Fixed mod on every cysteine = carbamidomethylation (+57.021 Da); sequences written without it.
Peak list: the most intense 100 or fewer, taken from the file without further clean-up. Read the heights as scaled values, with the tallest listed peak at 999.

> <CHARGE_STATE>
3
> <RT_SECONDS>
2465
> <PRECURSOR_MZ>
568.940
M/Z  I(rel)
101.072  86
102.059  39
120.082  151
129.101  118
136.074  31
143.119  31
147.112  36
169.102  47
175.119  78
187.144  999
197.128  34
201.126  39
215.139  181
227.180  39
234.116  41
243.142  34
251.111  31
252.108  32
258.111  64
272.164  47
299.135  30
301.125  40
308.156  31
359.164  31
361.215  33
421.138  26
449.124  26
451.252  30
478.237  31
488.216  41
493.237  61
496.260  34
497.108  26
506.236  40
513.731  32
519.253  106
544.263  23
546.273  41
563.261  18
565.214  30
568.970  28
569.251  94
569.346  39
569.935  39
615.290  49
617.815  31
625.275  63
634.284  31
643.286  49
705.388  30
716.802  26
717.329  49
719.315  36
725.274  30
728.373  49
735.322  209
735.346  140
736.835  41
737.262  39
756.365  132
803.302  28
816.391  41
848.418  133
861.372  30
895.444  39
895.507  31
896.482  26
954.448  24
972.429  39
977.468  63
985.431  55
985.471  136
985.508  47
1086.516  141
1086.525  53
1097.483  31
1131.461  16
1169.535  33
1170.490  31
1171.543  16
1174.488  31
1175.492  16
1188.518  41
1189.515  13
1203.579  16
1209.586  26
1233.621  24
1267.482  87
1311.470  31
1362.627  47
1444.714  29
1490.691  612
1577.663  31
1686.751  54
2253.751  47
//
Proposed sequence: TIGAEFTHITDSEQR (0.99)
Modifications: none | Theoretical neutral mass: 1703.8115 Da | Intensity explained: 52% | Bonds covered: 10 of 14 | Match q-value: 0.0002
Peak assignments:
101.072,immonium Q
120.082,immonium F
175.119,y1
187.144,a2
197.128,b2-H2O
215.139,b2
258.111,int EQ
272.164,b3
359.164,y6-H2O++
493.237,y8++
519.253,y4
634.284,y5
717.329,y12++
735.322,y6
736.835,y13-H2O++
848.418,y7
985.471,y8
1086.516,y9
1362.627,y11
1490.691,y13

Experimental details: The sample was digested using trypsin. The mass spectrometer used for acquisition was Orbitrap Fusion.